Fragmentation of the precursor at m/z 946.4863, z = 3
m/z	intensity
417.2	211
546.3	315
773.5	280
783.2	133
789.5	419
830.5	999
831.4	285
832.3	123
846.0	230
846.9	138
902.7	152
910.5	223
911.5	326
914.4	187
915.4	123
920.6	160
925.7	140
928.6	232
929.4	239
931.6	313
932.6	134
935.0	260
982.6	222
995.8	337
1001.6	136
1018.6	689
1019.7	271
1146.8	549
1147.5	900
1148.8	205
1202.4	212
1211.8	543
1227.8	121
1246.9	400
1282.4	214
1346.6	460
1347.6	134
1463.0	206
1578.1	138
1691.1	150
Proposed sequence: AVTIVSASTLDKEFDLESTGNIEAAQK
Confidence: 0.90
PTMs: none; Formula: C122H201N31O46; Precursor error: +1.0 ppm; Cleavages seen: 10 of 26; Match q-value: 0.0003; Taxon: Thermaerobacillus caldiproteolyticus
Peaks accounted for: 417.2 is y4 | 546.3 is y5 | 773.5 is y7 | 931.6 is y9 | 1018.6 is y10 | 1147.5 is y11 | 789.5 is b15++ | 846.0 is b16++ | 910.5 is b17++ | 1146.8 is b22++ | 1246.9 is b24++ | 1282.4 is b25++ | 1346.6 is b26++ | 914.4 is y9-NH3 | 1001.6 is y10-NH3 | 1202.4 is b23-H2O++ | 830.5 is y8 or b9 | 915.4 is y9-NH3 isotope | 932.6 is y9 isotope | 1019.7 is y10 isotope

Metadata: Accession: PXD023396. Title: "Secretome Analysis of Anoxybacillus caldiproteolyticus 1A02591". In terms of species, the sample is from Thermaerobacillus caldiproteolyticus. Recorded for this sample: strain: 1A02591; material: culture supernatant (secretome); medium: casein medium (0.3% casein, 0.2% yeast extract, artificial seawater, pH 7.5); time: 12 h growth at 55°C; extract: TCA/acetone precipitated proteins, trypsin digest; genome: JAEILW000000000. Protein cleavage by trypsin. Which instrument and fragmentation? LTQ Orbitrap Elite and CID. Fragment tolerance: 0.5 m/z.